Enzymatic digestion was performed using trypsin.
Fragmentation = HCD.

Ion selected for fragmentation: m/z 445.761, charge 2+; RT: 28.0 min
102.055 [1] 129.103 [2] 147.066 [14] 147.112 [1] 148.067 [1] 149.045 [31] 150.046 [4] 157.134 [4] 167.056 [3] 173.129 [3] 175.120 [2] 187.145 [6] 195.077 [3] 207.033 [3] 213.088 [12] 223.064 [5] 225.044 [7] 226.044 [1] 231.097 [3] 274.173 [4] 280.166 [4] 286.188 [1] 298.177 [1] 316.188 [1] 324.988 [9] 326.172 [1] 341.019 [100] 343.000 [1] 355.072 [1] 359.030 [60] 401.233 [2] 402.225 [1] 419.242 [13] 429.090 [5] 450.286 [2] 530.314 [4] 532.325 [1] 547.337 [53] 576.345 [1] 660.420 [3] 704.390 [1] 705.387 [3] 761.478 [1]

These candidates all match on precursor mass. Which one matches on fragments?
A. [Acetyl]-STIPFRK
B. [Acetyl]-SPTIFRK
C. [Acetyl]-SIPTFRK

Option A. Matched fragment ions of the b and y series: 7 for A, 3 for B and 3 for C.

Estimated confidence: secure
Labelled peaks: a1+ at 102.055, y1-H2O+ at 129.103, y1+ at 147.112, b2-H2O+ at 213.088, b2+ at 231.097, y4++ at 274.173, y2-NH3+ at 286.188, a3+ at 316.188, b3-H2O+ at 326.172, int. PFR at 401.233, y3+ at 450.286, y4-NH3+ at 530.314, y4+ at 547.337, y5+ at 660.420, y6+ at 761.478